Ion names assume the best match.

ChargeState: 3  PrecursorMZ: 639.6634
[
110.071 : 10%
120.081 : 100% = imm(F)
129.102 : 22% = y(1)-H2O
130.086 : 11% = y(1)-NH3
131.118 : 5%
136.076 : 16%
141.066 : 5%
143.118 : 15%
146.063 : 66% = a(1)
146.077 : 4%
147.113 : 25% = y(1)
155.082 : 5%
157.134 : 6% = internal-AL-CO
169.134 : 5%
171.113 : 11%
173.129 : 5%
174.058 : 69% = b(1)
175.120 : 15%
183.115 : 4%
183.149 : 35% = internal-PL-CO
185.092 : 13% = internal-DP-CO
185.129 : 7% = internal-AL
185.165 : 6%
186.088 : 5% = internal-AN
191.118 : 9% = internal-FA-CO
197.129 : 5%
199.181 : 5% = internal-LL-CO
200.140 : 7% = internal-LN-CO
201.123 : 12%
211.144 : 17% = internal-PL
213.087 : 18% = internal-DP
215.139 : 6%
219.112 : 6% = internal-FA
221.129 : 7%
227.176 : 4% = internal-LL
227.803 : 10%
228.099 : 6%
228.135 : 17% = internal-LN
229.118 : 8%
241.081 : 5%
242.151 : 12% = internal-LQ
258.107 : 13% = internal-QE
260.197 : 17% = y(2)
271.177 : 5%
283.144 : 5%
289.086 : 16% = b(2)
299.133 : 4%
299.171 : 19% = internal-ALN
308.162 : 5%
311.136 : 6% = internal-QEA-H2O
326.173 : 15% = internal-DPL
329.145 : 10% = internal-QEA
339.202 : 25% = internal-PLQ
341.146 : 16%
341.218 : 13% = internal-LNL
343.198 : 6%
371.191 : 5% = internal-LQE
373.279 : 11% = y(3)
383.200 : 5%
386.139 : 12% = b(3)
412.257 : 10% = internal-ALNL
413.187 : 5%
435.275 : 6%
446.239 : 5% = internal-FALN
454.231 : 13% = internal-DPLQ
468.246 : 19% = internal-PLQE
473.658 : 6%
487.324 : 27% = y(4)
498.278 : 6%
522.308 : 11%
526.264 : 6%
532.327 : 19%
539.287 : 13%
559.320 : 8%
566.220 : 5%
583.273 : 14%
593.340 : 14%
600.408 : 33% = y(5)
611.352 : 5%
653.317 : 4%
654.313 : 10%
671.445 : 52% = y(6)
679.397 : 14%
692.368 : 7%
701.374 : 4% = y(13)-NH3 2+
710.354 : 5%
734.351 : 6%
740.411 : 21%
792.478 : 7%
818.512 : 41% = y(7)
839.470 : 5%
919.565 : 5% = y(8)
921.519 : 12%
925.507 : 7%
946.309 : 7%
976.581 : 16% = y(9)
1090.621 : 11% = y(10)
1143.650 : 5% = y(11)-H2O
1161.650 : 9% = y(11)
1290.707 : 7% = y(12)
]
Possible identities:
1. [Acetyl]-MDPLQEANGTFALNLLK | 99%
Calculated mass: 1915.9713 Da
Precursor error: -1.6 ppm
Matched intensity: 67%
Bond coverage: 15 of 16
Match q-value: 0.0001
Measured neutral mass: 1915.968 Da

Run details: The sample comes from Mus musculus. Digestion enzyme: trypsin. Precursors were fragmented using HCD; instrument: Orbitrap Exploris 480.